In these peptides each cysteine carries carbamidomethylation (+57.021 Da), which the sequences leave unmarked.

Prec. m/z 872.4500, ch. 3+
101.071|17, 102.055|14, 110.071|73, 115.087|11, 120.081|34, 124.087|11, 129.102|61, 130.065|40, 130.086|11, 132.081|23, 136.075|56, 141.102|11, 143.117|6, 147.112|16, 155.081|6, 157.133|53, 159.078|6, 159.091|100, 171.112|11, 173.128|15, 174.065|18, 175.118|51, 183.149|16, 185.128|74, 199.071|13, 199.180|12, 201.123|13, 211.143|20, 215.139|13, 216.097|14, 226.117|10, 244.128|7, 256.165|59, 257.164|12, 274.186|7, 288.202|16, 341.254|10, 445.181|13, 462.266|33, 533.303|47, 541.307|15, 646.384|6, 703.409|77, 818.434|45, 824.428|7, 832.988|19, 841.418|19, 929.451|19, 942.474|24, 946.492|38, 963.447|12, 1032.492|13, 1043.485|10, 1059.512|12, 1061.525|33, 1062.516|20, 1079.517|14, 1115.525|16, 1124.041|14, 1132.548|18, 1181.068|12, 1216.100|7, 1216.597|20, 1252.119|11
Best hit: LAALQ[Deamidated]GRLEGLGSSEADQDGLASTVR
Chance of being right: 98%
Theoretical neutral mass: 2614.3198 Da; Bonds covered: 14 of 25; Protein's organism: Homo sapiens
Peak identities: 703.409 is y7 | 185.128 is b2 | 256.165 is b3 | 157.133 is a2 | 175.118 is y1 | 533.303 is y5 | 818.434 is y8 | 946.492 is y9 | 1061.525 is y10 | 462.266 is y4 | 1132.548 is y11 | 101.071 is imm Q | 1115.525 is y11-NH3 | 173.128 is int. TV-CO | 1124.041 is y22²⁺ | 102.055 is imm E | 201.123 is int. TV | 1059.512 is y21²⁺ | 171.112 is int. GL | 1216.100 is y24²⁺ | 274.186 is y2 | 159.078 is int. AS | 143.117 is int. GL-CO | 646.384 is y6

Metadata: Sample organism: Homo sapiens. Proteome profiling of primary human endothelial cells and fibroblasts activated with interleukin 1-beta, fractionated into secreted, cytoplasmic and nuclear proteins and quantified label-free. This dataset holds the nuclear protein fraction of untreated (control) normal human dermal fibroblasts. The sample: material: primary fibroblasts; treatment: untreated control; extract: nuclear protein fraction; method: LC-MS/MS Q Exactive, data-dependent, label-free. The enzyme used for digestion was trypsin. Fragmentation technique: HCD.